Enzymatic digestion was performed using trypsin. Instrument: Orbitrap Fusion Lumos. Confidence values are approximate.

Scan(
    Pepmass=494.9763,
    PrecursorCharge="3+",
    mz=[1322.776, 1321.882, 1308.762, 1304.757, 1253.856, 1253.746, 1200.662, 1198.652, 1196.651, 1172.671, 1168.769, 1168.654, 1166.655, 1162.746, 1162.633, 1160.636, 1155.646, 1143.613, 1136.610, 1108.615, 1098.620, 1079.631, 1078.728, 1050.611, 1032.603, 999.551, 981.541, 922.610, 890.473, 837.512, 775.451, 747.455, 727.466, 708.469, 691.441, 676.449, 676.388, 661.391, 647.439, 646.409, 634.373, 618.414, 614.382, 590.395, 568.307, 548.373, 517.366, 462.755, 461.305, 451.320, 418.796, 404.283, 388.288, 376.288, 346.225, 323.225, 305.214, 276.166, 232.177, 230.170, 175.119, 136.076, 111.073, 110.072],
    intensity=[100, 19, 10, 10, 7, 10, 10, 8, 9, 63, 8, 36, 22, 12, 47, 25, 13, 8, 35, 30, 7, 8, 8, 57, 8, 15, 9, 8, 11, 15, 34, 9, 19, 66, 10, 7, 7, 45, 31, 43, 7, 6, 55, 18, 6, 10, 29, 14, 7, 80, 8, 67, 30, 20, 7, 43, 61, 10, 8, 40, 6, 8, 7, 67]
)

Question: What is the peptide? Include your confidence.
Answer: [TMTpro]-VLEETRK[TMTpro]
Confidence in the match: firm
Next best: none

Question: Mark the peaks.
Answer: 305.214 = cleaved tag, 346.225 = y_3-NH3++, 376.288 = a_1+, 404.283 = b_1+, 451.320 = y_1+, 517.366 = b_2+, 590.395 = y_2-NH3+, 618.414 = a_3+, 646.409 = b_3+, 691.441 = y_3-NH3+, 708.469 = y_3+, 747.455 = a_4+, 775.451 = b_4+, 837.512 = y_4+, 1032.603 = b_6+, 1079.631 = y_6+

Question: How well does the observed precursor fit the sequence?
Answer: The m/z calculates to 494.9760, so the error is +0.5 ppm.